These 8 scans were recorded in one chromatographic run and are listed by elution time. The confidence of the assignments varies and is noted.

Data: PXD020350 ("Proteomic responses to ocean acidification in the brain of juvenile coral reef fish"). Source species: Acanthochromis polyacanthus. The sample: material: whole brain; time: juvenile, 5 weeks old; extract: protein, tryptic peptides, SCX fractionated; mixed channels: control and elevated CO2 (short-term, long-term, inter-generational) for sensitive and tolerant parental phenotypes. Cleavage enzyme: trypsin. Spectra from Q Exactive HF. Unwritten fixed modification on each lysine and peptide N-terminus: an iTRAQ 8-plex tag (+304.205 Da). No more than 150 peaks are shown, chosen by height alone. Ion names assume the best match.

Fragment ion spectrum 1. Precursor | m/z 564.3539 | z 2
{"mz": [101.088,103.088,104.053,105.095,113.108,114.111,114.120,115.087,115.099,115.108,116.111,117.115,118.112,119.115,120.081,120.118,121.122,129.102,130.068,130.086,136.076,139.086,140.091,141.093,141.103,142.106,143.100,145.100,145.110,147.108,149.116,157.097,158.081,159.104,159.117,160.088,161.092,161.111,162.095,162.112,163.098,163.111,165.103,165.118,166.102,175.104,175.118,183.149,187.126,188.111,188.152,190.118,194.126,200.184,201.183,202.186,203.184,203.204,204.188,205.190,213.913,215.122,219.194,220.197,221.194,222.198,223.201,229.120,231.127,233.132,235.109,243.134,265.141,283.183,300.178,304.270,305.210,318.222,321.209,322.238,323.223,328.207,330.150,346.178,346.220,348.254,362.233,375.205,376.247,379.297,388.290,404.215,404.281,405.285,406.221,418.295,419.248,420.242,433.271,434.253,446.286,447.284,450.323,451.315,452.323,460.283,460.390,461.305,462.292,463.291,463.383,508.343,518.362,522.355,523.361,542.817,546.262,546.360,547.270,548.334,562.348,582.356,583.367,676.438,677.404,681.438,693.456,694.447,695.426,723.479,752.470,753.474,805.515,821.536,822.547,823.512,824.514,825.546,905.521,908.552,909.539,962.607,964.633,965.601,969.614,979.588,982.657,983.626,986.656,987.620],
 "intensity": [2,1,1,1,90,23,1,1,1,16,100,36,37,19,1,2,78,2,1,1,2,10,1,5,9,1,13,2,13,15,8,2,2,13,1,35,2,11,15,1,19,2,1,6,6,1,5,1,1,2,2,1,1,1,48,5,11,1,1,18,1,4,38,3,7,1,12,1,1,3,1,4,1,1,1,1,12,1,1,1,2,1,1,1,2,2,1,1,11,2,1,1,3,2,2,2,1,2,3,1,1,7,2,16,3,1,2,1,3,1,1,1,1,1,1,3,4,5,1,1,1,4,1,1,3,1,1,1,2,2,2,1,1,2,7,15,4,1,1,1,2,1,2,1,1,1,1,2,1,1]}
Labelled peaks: none
Ranking: none found

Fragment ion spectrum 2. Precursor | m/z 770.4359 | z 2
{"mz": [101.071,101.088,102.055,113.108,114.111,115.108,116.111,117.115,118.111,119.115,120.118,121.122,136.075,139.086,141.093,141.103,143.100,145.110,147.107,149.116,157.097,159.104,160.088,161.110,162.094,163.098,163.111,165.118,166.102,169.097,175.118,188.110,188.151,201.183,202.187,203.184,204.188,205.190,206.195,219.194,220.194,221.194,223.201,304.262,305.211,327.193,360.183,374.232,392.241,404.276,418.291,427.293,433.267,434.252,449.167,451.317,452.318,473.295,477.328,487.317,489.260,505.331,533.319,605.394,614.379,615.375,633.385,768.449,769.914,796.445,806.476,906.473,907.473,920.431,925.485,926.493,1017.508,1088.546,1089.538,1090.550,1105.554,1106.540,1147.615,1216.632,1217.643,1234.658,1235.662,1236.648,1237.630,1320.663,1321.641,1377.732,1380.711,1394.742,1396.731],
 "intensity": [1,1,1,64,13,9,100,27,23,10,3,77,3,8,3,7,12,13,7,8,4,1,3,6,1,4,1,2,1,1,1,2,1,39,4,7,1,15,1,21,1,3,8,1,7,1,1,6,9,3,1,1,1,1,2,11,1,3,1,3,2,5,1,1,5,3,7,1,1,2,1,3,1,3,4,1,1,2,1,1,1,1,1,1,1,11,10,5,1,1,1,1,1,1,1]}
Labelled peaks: none
Ranking: no peptide assigned

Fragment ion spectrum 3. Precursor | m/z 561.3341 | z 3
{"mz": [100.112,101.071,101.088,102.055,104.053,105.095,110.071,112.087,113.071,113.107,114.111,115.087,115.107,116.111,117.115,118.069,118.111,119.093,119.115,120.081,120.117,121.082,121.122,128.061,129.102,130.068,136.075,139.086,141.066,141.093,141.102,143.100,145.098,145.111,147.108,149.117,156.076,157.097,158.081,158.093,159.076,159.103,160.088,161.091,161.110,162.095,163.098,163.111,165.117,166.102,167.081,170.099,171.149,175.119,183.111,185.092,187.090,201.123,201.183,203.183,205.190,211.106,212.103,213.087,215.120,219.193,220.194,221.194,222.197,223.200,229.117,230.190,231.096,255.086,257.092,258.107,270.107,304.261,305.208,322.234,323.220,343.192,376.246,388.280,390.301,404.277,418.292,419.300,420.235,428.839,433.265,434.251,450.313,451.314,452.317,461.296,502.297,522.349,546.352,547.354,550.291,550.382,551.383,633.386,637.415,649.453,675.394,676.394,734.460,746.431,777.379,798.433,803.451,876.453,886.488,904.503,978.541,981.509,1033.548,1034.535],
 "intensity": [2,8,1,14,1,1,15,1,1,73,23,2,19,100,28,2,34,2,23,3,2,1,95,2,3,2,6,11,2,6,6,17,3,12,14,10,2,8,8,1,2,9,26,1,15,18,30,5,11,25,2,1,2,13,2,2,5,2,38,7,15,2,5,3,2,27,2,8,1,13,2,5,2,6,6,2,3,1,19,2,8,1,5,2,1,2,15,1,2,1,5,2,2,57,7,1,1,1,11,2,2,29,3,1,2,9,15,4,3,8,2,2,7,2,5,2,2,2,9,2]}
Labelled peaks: none
Ranking: no reliable match

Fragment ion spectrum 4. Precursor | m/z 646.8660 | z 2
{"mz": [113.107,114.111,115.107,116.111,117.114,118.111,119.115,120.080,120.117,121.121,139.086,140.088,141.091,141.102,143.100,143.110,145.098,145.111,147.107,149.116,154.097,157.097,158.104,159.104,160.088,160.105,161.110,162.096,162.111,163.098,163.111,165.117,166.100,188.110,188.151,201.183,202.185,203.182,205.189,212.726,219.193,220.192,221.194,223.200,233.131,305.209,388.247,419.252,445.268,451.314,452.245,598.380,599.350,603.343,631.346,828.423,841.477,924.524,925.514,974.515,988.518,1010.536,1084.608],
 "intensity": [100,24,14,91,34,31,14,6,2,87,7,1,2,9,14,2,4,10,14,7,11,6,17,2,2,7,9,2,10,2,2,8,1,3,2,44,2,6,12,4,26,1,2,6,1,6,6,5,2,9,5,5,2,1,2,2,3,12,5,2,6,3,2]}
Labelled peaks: none
Ranking: unassigned

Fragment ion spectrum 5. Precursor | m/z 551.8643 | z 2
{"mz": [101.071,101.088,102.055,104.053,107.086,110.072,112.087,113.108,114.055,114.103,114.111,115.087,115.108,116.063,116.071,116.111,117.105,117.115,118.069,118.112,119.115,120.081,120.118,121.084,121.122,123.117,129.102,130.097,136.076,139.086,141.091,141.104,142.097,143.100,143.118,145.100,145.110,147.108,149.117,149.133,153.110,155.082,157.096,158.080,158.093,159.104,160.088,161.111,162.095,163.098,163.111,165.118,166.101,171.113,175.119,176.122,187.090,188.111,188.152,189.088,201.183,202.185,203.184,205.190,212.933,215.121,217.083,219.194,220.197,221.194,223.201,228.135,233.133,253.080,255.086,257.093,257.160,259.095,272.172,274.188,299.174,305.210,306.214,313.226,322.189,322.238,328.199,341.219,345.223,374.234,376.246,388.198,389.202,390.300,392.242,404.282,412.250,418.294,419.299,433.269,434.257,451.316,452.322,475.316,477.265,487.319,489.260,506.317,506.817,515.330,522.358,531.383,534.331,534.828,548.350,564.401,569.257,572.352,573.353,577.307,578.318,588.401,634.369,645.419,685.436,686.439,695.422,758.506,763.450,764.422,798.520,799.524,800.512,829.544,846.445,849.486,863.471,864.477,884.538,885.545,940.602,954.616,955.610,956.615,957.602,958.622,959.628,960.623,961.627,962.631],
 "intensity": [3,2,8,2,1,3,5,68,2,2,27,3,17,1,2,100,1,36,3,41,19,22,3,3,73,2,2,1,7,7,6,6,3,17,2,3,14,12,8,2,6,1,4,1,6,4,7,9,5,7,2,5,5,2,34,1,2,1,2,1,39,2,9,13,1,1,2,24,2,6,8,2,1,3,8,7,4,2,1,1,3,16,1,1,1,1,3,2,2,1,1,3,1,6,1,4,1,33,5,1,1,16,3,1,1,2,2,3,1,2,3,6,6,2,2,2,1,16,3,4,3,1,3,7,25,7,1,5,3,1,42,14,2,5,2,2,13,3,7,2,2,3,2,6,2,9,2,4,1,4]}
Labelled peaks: imm R-NH3 = 112.087; reporter = 113.108; reporter = 114.103; reporter = 114.111; reporter = 115.108; reporter = 116.111; reporter = 117.105; reporter = 117.115; reporter = 118.112; reporter = 119.115; reporter = 120.118; reporter = 121.122; y1-NH3 = 158.093; y1 = 175.119; y1 isotope = 176.122; internal-GLG = 228.135; y2-NH3 = 257.160; y2 = 274.188; cleaved tag = 305.210; cleaved tag isotope = 306.214; y3-NH3 = 328.199; internal-LGLG = 341.219; y3 = 345.223; a1 = 390.300; b1 = 418.294; b1 isotope = 419.299; y5 = 515.330; b2 = 531.383; y6 = 572.352; y6 isotope = 573.353; b3 = 588.401; y7 = 685.436; y7 isotope = 686.439; b5 = 758.506; b6 = 829.544
Ranking: {"ILGLGAVR": "fair, 80%"}

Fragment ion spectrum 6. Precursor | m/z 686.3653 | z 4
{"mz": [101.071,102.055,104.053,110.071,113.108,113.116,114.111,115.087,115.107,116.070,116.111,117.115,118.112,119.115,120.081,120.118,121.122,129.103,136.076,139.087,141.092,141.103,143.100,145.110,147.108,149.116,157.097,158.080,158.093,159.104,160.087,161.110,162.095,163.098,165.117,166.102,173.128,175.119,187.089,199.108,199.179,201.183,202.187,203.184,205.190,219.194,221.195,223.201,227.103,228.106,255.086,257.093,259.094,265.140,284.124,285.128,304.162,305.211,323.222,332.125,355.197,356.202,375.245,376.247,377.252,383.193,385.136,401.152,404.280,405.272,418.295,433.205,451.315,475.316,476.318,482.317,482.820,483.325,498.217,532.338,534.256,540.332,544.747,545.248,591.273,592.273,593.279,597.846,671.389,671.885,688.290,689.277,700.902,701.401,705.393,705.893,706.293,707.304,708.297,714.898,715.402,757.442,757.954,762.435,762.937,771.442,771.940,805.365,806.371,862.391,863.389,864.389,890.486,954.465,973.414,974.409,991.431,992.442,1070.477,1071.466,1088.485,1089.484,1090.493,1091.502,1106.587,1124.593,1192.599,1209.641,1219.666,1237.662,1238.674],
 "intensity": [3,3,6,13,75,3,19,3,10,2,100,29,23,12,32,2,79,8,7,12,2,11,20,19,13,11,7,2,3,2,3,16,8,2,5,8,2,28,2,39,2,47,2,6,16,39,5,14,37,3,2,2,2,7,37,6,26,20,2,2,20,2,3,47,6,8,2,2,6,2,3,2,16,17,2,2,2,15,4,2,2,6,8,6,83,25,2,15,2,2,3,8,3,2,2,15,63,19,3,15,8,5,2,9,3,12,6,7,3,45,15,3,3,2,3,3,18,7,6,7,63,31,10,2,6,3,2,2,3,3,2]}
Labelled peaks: none
Ranking: unknown

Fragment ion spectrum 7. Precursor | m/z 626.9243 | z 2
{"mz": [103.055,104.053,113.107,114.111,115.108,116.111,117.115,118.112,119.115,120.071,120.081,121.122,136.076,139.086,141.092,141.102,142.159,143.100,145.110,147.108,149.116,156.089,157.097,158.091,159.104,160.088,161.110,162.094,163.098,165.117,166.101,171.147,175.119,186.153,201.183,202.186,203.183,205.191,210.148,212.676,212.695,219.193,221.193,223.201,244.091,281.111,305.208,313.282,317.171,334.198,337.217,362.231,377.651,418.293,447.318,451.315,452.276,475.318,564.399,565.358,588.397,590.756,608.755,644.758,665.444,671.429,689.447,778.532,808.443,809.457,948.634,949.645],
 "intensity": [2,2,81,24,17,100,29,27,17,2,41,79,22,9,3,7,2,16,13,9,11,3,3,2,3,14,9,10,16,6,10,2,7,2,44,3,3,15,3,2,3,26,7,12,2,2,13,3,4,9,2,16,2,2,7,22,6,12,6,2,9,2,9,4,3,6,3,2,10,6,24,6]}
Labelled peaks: none
Ranking: not identified

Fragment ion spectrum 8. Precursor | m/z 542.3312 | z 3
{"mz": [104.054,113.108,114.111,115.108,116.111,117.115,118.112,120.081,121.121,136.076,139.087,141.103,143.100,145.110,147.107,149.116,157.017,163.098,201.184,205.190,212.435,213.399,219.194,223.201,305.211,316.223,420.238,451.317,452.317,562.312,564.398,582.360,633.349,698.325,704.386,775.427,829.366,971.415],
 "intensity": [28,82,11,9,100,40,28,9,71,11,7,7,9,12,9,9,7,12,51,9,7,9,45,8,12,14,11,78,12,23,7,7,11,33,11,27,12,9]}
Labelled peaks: none
Ranking: unassigned